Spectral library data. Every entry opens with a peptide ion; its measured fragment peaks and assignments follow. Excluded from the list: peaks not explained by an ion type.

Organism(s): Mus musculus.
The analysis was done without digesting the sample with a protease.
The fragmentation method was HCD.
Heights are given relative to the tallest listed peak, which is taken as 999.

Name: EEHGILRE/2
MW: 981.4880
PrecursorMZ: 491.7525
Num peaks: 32
102.056 19 a1
110.072 515 H immonium
112.087 17 R-NH3 immonium
130.050 28 y1-H2O
148.061 25 y1
195.088 50 internal HG
231.098 96 a2
241.082 49 b2-H2O
249.099 43 internal EH-H2O
259.093 22 b2
267.109 37 internal EH
287.136 41 y2-NH3
304.162 69 y2
308.172 19 internal HGI
353.704 27 y6-H2O^2
362.709 999 y6^2
378.141 211 b3-H2O
396.152 85 b3
400.220 16 y3-NH3
409.220 91 b7-H2O^2
409.712 50 b7-NH3^2
417.246 180 y3
418.225 234 b7^2
427.231 72 y7^2
435.163 92 b4-H2O
440.298 25 internal GILR
453.173 26 b4
482.747 671 precursor-H2O^2
530.330 115 y4
548.247 51 b5-H2O
587.352 738 y5
724.411 142 y6
Reliability: probable, 90%
Alternatives: EEHGIIRE, unlikely, 5%